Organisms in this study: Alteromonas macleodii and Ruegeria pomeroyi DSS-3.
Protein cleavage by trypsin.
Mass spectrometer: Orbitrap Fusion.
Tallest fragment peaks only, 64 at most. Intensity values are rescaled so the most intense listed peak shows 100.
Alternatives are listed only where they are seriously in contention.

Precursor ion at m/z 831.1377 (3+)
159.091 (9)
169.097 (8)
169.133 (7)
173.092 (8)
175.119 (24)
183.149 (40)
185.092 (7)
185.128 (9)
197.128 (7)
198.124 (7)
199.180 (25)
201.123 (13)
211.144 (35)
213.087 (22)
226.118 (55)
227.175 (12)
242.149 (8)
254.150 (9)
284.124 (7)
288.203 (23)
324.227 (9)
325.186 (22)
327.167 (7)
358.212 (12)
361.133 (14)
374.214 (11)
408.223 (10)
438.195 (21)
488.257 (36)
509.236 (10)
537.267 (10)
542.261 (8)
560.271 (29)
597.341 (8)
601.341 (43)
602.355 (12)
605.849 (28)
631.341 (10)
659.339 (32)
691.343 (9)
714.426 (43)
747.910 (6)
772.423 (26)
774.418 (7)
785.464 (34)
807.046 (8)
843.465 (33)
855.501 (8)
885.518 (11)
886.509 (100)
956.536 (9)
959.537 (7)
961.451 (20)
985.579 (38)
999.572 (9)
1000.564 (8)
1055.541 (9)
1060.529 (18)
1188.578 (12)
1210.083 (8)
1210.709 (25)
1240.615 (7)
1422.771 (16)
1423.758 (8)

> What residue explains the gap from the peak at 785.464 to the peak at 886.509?
The residue matching the gap of 101.045 is threonine (T), residue mass 101.048.

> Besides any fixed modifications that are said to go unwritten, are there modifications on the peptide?
Modifications to report: none.

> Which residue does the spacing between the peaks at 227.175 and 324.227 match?
Here the gap is 97.052, a match for proline (P) with its residue mass of 97.053.

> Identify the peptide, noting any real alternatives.
* LIPIFSDVIAPDPQVTALINAQR, high

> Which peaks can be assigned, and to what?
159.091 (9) [?]
169.097 (8) [internal AP]
169.133 (7) [?]
173.092 (8) [internal TA]
175.119 (24) [y1]
183.149 (40) [internal IP-CO]
185.092 (7) [internal PD-CO]
185.128 (9) [internal IA]
197.128 (7) [?]
198.124 (7) [internal PQ-CO]
199.180 (25) [a2]
201.123 (13) [internal VT]
211.144 (35) [internal IP]
213.087 (22) [internal PD]
226.118 (55) [internal PQ]
227.175 (12) [b2]
242.149 (8) [?]
254.150 (9) [?]
284.124 (7) [internal APD]
288.203 (23) [?]
324.227 (9) [b3]
325.186 (22) [internal PQV]
327.167 (7) [?]
358.212 (12) [internal PIF]
361.133 (14) [?]
374.214 (11) [y3]
408.223 (10) [?]
438.195 (21) [internal PDPQ]
488.257 (36) [y4]
509.236 (10) [?]
537.267 (10) [internal PDPQV]
542.261 (8) [?]
560.271 (29) [internal PIFSD]
597.341 (8) [y11-NH3²⁺]
601.341 (43) [y5]
602.355 (12) [?]
605.849 (28) [y11²⁺]
631.341 (10) [?]
659.339 (32) [internal PIFSDV]
691.343 (9) [?]
714.426 (43) [y6]
747.910 (6) [?]
772.423 (26) [?]
774.418 (7) [?]
785.464 (34) [y7]
807.046 (8) [?]
843.465 (33) [?]
855.501 (8) [?]
885.518 (11) [?]
886.509 (100) [y8]
956.536 (9) [?]
959.537 (7) [?]
961.451 (20) [?]
985.579 (38) [y9]
999.572 (9) [?]
1000.564 (8) [?]
1055.541 (9) [?]
1060.529 (18) [?]
1188.578 (12) [?]
1210.083 (8) [?]
1210.709 (25) [?]
1240.615 (7) [?]
1422.771 (16) [y13]
1423.758 (8) [?]

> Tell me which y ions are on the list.
y1, y3, y4, y5, y6, y7, y8, y9, y11 and y13.

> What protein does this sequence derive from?
Sulfur oxidation B protein (soxB, Q5LUQ6, Ruegeria pomeroyi), residues 349 to 371.

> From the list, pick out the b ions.
b2 and b3.

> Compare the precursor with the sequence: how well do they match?
Theory gives m/z 831.1355; the error is then +2.7 ppm.